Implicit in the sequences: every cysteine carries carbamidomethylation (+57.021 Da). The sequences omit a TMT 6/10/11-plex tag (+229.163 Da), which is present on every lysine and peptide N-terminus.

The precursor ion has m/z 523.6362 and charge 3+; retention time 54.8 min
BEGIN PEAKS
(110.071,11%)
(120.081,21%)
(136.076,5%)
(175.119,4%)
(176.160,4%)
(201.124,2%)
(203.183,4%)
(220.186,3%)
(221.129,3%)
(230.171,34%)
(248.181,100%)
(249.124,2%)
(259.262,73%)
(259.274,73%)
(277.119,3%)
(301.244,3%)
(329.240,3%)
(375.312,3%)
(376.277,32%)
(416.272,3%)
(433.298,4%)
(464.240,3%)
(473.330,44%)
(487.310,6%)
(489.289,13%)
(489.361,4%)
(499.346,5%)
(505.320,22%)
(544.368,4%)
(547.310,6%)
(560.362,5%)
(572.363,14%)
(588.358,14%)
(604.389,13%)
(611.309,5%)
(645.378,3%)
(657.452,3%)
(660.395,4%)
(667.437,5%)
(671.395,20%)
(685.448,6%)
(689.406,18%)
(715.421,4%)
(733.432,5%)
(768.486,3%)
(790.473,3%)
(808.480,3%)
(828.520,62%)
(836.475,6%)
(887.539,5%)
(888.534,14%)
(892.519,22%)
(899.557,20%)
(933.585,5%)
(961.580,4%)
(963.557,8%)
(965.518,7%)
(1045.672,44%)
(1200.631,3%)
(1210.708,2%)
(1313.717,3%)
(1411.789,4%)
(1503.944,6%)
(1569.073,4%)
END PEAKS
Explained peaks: immonium F at 120.081, cleaved tag at 230.171, y1 at 376.277, y2-H2O at 487.310, b3 at 489.289, y2 at 505.320, a4 at 560.362, b4 at 588.358, y3 at 604.389, b5-H2O at 671.395, b5 at 689.406, y4-H2O at 715.421, y4 at 733.432, a6 at 808.480, b6 at 836.475, b7 at 965.518
Possible peptides:
1. TGTVTFEVEK	near certain
Formula: C65[13C]8H119N13[15N]2O22; Calculated monoisotopic mass: 1567.8863 Da; Share of listed intensity explained: 26%; Backbone bonds with an ion: 7 of 9; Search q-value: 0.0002; Protein match: Large ribosomal subunit protein uL1 (rplA, Q06797); Location: 142-151; Species: Bacillus subtilis; Neutral mass: 1567.887 Da

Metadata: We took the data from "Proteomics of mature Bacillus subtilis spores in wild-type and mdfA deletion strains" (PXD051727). Source organism: Bacillus subtilis PY79. Sample conditions: strain: PY79; material: mature spores; extract: high pH reversed-phase peptide fraction; fraction: 8. Enzyme: trypsin. Mass spectrometer used: Orbitrap Fusion.